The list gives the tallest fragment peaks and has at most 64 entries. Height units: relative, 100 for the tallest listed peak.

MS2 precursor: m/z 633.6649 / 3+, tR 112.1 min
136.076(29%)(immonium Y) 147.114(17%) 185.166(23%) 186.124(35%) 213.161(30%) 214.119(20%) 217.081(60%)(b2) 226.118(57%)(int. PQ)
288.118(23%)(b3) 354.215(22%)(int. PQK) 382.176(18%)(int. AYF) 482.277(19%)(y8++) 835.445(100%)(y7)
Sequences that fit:
1. TDAYFLPQKPYFPVGR: 90%
Formula: C92H131N21O23
Calculated mass: 1897.9727 Da
Precursor mass error: +0.1 ppm
Cleavages seen: 4 of 15
Organism: Caenorhabditis elegans
Order not fixed by the main ion series: T1-D2, Y4-Q8, P10-R16

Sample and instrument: Organism(s): Caenorhabditis elegans. Recorded for this sample: material: whole animals, neuronal proteins labelled by TurboID; genotype: pan-neuronal pkc-1(A160E) gain of function; pan-neuronal TurboID; time: young adult; extract: streptavidin-enriched proteins, total peptides. Peptides were produced with trypsin as the protease. The mass spectrometer used was Q Exactive HF, with HCD as the fragmentation method.